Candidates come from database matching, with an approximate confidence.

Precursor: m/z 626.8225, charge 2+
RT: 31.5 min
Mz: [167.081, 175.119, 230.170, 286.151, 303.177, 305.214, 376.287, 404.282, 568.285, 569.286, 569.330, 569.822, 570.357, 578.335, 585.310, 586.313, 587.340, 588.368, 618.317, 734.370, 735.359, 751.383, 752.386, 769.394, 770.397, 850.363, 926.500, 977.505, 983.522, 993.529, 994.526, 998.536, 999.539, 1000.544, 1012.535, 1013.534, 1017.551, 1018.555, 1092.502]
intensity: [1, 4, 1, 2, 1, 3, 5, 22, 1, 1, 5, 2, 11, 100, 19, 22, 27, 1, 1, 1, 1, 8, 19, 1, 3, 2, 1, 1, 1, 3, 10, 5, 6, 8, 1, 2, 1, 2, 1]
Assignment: (tmtpro)-VPS(ph)PGQQR
Probability correct: 99%
Chemical formula: C44[13C]7H87N14[15N]2O18P
Error: +0.6 ppm
Matched intensity: 25%
Cleavages seen: 4 of 7
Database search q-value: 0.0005
Protein match: Adenomatous polyposis coli protein 2 (APC2, O95996)
Taxon: Homo sapiens
Residues the ladder does not order: P2-S3, P4-Q6
Peak labels:
175.119 y_1
286.151 y_2-17
303.177 y_2
305.214 whole tag
376.287 a_1
404.282 b_1
568.285 y_5-17
570.357 b_3-98
585.310 y_5
618.317 precursor-17^2
751.383 y_7-98

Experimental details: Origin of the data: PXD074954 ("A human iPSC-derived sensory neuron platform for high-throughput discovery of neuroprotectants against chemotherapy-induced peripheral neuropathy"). Sample organism: Homo sapiens. Conditions of this sample: run type: fraction series; extract: Fe-NTA phosphopeptide enrichment; fraction: 23. Proteolysis: trypsin. Tandem mass spectra were obtained on Orbitrap Ascend by means of HCD fragmentation.